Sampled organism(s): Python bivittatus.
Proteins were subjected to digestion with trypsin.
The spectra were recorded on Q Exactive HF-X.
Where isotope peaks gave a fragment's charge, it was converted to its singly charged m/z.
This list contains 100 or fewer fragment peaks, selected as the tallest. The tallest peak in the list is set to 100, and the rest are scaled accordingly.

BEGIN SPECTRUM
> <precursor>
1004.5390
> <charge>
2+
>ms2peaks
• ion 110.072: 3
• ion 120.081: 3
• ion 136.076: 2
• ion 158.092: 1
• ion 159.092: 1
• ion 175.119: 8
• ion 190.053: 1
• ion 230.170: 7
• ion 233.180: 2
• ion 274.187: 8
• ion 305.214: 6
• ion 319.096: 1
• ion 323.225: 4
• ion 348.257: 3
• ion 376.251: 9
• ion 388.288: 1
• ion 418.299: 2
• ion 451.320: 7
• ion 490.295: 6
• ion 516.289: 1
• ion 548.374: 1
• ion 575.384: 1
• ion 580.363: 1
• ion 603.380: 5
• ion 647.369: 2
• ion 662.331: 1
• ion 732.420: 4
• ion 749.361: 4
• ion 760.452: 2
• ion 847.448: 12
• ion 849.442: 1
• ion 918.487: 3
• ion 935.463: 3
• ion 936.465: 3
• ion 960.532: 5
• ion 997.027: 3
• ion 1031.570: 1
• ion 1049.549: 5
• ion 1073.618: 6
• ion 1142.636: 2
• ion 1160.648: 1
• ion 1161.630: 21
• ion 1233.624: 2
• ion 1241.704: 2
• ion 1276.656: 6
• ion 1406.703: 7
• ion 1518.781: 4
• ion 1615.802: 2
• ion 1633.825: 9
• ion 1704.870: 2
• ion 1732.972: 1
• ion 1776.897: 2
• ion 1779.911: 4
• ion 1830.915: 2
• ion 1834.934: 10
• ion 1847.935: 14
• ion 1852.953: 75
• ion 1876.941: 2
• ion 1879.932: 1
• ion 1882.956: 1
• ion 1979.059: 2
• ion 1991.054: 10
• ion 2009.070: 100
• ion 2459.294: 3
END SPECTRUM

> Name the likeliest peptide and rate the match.
(+304.21)-ANLEDLLSVSMQEVR (99%)

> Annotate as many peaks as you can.
ion	m/z
y(1)-NH3	158.092
y(1)	175.119
y(2)	274.187
intact tag	305.214
a(1)	348.257
b(1)	376.251
b(2)	490.295
a(3)	575.384
b(3)	603.380
y(5)	662.331
b(4)	732.420
y(6)	749.361
b(5)	847.448
y(8)	935.463
y(8) isotope	936.465
b(6)	960.532
b(7)	1073.618
b(8)-H2O	1142.636
b(8)	1160.648
y(10)	1161.630
b(9)-H2O	1241.704
y(11)	1276.656
y(13)	1518.781
y(14)-NH3	1615.802